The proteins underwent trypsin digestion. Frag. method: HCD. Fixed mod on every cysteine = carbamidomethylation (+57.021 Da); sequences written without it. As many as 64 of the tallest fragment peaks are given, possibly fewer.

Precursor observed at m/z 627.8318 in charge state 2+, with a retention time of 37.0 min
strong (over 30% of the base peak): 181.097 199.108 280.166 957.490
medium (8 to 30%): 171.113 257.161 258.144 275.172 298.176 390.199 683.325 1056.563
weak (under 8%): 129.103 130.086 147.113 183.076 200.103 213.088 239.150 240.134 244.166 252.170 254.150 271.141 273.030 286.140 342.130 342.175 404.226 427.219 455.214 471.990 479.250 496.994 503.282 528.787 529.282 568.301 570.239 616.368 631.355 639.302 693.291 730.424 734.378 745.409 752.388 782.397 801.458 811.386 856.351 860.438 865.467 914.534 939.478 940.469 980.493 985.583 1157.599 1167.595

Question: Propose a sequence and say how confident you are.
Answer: PTVPDEIIDQK
Conf.: 0.99
Runners-up: nothing close

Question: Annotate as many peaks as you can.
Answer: 147.113 -> y1 | 275.172 -> y2 | 390.199 -> y3 | 503.282 -> y4 | 616.368 -> y5 | 745.409 -> y6 | 860.438 -> y7 | 957.490 -> y8 | 479.250 -> y8++ | 1056.563 -> y9 | 528.787 -> y9++ | 1157.599 -> y10 | 199.108 -> b2 | 298.176 -> b3 | 639.302 -> b6 | 752.388 -> b7 | 865.467 -> b8 | 980.493 -> b9 | 129.103 -> y1-H2O | 130.086 -> y1-NH3 | 257.161 -> y2-H2O | 258.144 -> y2-NH3 | 939.478 -> y8-H2O | 940.469 -> y8-NH3 | 181.097 -> b2-H2O | 280.166 -> b3-H2O | 734.378 -> b7-H2O | 171.113 -> a2 | 213.088 -> int(PD) | 342.130 -> int(PDE) | 455.214 -> int(PDEI) | 568.301 -> int(PDEII) | 683.325 -> int(PDEIID)